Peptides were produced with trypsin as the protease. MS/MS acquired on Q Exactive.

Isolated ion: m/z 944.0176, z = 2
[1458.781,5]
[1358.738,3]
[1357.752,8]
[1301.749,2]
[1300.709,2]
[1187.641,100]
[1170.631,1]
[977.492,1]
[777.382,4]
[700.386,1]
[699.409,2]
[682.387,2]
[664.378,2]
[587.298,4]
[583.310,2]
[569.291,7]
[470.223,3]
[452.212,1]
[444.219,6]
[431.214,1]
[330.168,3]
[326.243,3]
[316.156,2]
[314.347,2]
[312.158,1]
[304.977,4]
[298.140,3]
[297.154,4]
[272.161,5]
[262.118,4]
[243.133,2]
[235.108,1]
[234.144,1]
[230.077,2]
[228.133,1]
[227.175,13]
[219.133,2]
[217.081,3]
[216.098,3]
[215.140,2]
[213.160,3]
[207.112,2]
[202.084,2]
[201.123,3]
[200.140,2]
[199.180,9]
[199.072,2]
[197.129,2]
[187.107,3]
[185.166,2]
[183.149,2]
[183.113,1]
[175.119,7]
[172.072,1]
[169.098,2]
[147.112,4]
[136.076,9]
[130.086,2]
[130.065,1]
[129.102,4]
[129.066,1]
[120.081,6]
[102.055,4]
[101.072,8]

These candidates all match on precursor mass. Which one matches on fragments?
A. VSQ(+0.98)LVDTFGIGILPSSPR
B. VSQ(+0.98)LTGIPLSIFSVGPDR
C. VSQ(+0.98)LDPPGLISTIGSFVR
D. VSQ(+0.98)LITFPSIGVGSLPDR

Candidate B, VSQ(+0.98)LTGIPLSIFSVGPDR.

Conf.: 98%
Identified fragments: y11 1187.641, y13 1357.752, y1 175.119, b6-H2O 569.291, y4 444.219, Imm-F 120.081, internal LTG 272.161, y14 1458.781, b6 587.298, y7 777.382, b3-H2O 298.140, internal SQ(+0.98) 217.081, b2 187.107, internal LS 201.123, b3 316.156, b2-H2O 169.098, internal FS-CO 207.112, internal Q(+0.98)L 243.133, b7-H2O 682.387, internal LT 215.140, internal LT-H2O 197.129, internal SQ(+0.98)-H2O 199.072, y12 1300.709, internal SQ(+0.98)LT 431.214, internal LS-H2O 183.113, y9 977.492, b7 700.386, y11-NH3 1170.631, internal FS 235.108